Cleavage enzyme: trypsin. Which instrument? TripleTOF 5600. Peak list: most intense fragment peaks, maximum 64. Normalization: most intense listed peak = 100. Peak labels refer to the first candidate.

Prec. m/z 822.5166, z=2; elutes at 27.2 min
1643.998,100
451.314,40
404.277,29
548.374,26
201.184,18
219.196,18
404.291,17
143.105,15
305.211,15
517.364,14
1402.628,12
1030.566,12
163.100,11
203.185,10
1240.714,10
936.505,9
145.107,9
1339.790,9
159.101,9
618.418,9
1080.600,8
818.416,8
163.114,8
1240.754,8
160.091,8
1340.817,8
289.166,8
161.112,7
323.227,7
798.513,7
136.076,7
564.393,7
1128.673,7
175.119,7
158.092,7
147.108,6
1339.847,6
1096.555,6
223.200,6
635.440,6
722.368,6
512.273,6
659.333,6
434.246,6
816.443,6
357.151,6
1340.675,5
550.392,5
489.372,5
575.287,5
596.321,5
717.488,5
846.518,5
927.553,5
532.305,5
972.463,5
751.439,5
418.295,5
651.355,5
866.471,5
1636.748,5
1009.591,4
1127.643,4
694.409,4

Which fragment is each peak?
y1 +K[iTRAQ8plex] at 451.31, y2 +I at 564.39, y3 +A at 635.44, y4 +Y at 798.51, y5 +E at 927.55, y7 +TV at 1127.64, y8 +I at 1240.75, b1 +[iTRAQ8plex]-V at 404.28, b2 +I at 517.36, b3 +T at 618.42, b4 +V at 717.49, b5 +E at 846.52, b6 +Y at 1009.59, a2 at 489.37, Y immonium at 136.08, tag ion at 305.21

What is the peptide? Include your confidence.
[iTRAQ8plex]-VITVEYAIK[iTRAQ8plex] (0.99)

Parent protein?
RRM domain-containing protein (Ahy_A02g005185, A0A445E5Y0), residues 147 to 155 (other genes whose proteins hold it: 1).

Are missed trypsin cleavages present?
Missed sites: 0.

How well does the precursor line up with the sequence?
The error is +4.1 ppm relative to the theoretical m/z of 822.5132.

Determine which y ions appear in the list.
y1, y2, y3, y4, y5, y7 and y8.